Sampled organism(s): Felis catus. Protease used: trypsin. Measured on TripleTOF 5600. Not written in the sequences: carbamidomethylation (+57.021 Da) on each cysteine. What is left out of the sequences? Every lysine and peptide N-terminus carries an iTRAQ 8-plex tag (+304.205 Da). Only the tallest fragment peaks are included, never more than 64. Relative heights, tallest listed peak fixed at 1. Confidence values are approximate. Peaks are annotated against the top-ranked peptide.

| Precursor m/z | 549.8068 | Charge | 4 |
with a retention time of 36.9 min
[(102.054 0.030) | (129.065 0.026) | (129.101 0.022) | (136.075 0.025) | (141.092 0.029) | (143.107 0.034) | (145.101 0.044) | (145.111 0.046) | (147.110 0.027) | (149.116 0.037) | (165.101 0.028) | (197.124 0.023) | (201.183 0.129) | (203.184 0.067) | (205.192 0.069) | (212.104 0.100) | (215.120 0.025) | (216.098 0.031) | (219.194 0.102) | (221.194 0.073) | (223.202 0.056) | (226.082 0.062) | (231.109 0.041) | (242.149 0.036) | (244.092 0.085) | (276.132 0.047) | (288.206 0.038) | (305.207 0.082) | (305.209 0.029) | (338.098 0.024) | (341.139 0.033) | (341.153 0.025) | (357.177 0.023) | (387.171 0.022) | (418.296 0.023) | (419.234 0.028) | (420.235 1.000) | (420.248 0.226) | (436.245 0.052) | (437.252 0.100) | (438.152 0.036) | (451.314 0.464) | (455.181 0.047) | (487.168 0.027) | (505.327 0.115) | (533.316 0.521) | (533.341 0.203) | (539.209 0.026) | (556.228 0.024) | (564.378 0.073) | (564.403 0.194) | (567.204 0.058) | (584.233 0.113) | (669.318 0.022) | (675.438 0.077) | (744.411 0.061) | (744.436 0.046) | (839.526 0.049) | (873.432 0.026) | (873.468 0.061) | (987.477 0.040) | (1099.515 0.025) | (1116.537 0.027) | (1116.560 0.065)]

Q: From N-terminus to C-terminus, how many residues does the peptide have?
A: 13 residues in total.

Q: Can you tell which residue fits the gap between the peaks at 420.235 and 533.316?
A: A gap of 113.081 fits leucine or isoleucine (L/I), residue mass 113.084.

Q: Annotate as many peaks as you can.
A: 451.314: y1+ +K, 564.403: y2+ +I, 839.526: y4+ +FQ, 420.235: b1+ +D, 533.316: b2+ +I, 744.411: b4+ +PN, 873.468: b5+ +E, 987.477: b6+ +N, 1116.537: b7+ +E, 675.438: y3-NH3+, 1099.515: b7-NH3+, 505.327: a2+, 216.098: internal-NE-CO, 226.082: internal-NE-H2O, 242.149: internal-LQ, 244.092: internal-NE, 276.132: internal-QF, 455.181: internal-PNEN, 102.054: imm E, 305.209: intact tag

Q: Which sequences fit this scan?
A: DIPNENELQFQIK (secure)

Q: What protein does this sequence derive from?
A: AP complex subunit beta (AP2B1, A0ABI7YT77), residues 857 to 869.

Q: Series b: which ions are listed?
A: b1, b2, b4, b5, b6 and b7.